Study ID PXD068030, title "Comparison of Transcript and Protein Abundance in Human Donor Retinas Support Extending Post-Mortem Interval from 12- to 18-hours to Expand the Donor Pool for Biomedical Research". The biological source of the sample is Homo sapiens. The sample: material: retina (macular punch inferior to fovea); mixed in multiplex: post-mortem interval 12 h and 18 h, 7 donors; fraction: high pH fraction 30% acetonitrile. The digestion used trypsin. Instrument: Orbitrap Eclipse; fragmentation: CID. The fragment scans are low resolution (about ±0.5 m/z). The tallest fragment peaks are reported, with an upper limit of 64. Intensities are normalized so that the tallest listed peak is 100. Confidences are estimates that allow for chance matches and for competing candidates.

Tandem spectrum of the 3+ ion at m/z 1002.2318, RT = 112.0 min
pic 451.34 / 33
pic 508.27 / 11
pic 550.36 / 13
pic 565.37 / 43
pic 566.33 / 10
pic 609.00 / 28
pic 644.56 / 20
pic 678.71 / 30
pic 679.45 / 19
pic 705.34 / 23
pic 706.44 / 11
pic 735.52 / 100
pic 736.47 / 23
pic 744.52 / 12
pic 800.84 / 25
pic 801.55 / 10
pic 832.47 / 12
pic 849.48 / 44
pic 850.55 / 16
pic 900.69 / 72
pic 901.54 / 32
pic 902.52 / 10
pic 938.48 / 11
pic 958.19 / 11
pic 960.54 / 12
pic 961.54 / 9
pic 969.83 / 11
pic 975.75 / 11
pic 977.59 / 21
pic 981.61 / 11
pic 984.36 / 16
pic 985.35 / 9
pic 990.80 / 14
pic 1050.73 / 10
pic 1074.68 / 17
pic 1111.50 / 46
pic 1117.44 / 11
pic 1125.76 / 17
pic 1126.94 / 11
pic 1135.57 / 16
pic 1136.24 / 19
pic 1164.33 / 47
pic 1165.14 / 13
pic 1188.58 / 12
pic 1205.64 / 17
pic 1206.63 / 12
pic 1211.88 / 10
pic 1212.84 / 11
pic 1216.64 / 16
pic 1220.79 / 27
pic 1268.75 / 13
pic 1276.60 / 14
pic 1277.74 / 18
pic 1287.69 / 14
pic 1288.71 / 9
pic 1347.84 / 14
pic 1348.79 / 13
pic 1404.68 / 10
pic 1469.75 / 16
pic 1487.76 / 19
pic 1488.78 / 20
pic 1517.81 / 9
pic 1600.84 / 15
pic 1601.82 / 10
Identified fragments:
mz,ion
735.52,y4
900.69,b15 2+
1164.33,b20 2+
849.48,y5
565.37,y2
451.34,y1
1220.79,b21 2+
736.47,y4 isotope
705.34,b4
977.59,y6
1488.78,b12 isotope
1487.76,b12
1277.74,b22 2+
1205.64,y8
1135.57,b19 2+
1216.64,b9
850.55,y5 isotope
1600.84,b13
1287.69,b10
1276.60,y9
1268.75,b22-H2O 2+
960.54,y6-NH3 or a7
832.47,y5-NH3
1206.63,y8 isotope
744.52,b12 2+
706.44,b4 isotope
958.19,b16 2+
566.33,y2 isotope
1601.82,b13 isotope
1211.88,b21-H2O 2+
1404.68,y10
1517.81,y11
1288.71,b10 isotope
Matches: {"[TMTpro]-ASELPVSEVASILQADLQNGLNK[TMTpro]": "99%"}
Elemental formula: C119[13C]14H224N30[15N]4O43; Calculated mass: 3003.6738 Da; Matched intensity: 60%; Taxon: Homo sapiens; Residues whose order the peaks leave open: A1-L4, P5-V9, S11-I12